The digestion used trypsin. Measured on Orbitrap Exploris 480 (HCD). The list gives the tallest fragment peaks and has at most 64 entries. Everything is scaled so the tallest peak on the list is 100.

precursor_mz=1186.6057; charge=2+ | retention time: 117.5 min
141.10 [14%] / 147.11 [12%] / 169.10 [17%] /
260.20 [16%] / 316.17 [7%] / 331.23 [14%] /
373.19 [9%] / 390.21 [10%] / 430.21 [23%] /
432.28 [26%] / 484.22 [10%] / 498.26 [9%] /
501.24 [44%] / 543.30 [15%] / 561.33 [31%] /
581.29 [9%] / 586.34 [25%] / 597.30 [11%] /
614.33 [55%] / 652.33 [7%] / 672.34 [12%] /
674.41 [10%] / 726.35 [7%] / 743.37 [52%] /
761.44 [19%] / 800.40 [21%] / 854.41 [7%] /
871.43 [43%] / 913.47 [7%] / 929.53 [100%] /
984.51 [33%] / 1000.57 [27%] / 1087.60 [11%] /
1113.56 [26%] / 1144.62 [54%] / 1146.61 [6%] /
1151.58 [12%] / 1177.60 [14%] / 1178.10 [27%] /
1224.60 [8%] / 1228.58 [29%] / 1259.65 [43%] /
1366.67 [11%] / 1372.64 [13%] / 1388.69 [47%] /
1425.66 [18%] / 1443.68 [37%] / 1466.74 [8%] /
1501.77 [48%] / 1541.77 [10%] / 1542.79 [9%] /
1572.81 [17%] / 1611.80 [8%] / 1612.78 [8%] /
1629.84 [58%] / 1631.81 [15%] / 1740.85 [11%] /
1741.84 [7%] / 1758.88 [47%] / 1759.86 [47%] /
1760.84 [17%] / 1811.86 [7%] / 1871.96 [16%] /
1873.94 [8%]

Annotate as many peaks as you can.
* 147.11 = y1
* 260.20 = y2
* 331.23 = y3
* 432.28 = y4
* 561.33 = y5
* 674.41 = y6
* 761.44 = y7
* 929.53 = y9
* 1000.57 = y10
* 1087.60 = y11
* 1144.62 = y12
* 1259.65 = y13
* 1388.69 = y14
* 1501.77 = y15
* 1572.81 = y16
* 1629.84 = y17
* 1758.88 = y18
* 1871.96 = y19
* 169.10 = b2
* 316.17 = b3
* 373.19 = b4
* 501.24 = b5
* 614.33 = b6
* 743.37 = b7
* 800.40 = b8
* 871.43 = b9
* 984.51 = b10
* 1113.56 = b11
* 1228.58 = b12
* 1372.64 = b14
* 1443.68 = b15
* 1811.86 = b19
* 1611.80 = y17-H2O
* 1740.85 = y18-H2O
* 1741.84 = y18-NH3
* 484.22 = b5-NH3
* 597.30 = b6-NH3
* 726.35 = b7-NH3
* 854.41 = b9-NH3
* 1425.66 = b15-H2O
* 141.10 = a2
* 586.34 = a6
* 1177.60 = precursor-H2O++
* 1178.10 = precursor-NH3++
* 430.21 = internal PFGQ
* 498.26 = internal PASIE
* 672.34 = internal PFGQIE

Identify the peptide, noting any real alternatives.
APFGQIEGALEDGSAPASIETALK
P(correct): 0.99

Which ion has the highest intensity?
Peak m/z 929.53 -> y9: the last 9 residues (PASIETALK), charge 1+.